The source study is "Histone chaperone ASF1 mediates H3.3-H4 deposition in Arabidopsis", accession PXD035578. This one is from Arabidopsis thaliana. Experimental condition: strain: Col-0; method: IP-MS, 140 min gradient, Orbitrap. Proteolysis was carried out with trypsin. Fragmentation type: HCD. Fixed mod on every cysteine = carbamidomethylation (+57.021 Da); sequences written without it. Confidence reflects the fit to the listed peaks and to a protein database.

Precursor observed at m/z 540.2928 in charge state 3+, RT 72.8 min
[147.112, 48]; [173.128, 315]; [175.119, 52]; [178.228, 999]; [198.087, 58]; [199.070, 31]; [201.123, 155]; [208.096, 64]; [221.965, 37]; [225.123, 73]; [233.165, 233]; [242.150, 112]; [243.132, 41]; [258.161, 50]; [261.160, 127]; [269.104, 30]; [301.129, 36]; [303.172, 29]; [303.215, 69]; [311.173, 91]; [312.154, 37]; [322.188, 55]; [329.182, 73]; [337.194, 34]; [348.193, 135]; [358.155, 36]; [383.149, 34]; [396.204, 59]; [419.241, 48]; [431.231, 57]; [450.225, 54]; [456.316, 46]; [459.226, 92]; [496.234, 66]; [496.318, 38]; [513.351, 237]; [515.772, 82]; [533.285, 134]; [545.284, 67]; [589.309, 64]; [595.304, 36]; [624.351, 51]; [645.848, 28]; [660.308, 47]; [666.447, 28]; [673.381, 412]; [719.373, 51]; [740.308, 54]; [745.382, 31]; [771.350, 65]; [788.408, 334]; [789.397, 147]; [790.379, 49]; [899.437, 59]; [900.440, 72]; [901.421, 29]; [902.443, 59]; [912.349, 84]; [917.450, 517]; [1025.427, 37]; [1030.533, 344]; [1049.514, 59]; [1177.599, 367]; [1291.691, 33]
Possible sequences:
- IQSIFLEDCPIRK | 99%
Modified residues: only the fixed ones
Chemical formula: C72H119N19O21S
Calculated monoisotopic mass: 1617.8549 Da
Intensity explained: 59%
Backbone bonds with an ion: 10 of 12
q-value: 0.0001
Residues whose order the peaks leave open: I1-Q2, P10-I11
Explained peaks:
  147.112 y1
  303.215 y2
  513.351 y4
  673.381 y5
  337.194 y5^2
  788.408 y6
  917.450 y7
  459.226 y7^2
  1030.533 y8
  515.772 y8^2
  1177.599 y9
  589.309 y9^2
  645.848 y10^2
  242.150 b2
  329.182 b3
  496.318 y4-17
  899.437 y7-18
  450.225 y7-18^2
  225.123 b2-17
  311.173 b3-18
  312.154 b3-17
  173.128 int. SI-28
  201.123 int. SI
  233.165 int. IF-28
  243.132 int. LE
  261.160 int. IF
  348.193 int. SIF